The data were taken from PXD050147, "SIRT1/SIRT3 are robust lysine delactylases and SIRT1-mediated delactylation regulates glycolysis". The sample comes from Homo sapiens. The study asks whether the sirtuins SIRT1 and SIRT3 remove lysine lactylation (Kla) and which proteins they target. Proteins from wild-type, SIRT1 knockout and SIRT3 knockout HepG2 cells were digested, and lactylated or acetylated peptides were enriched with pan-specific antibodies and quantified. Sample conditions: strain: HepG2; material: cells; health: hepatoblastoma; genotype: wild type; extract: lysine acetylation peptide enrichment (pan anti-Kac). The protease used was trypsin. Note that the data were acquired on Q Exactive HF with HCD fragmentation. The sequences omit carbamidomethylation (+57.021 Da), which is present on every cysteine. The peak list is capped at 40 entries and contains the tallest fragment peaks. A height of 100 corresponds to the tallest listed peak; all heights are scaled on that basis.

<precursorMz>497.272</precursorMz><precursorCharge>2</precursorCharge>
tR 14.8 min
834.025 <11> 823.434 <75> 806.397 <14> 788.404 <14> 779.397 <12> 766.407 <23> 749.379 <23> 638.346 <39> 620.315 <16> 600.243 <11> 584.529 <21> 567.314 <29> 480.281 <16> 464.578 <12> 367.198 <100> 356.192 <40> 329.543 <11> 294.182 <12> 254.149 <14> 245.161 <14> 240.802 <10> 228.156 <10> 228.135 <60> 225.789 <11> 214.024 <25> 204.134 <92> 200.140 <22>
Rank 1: K(+42.01)GQASLYGK, almost certain, 98%
Modifications: acetylation on K1; Backbone bonds with an ion: 7 of 8; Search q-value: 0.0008; Organism: Homo sapiens
Interpreted peaks:
mz,ion
204.134,y2
367.198,y3
480.281,y4
567.314,y5
638.346,y6
766.407,y7
823.434,y8
228.135,b2
356.192,b3
749.379,y7-NH3
806.397,y8-NH3
200.140,a2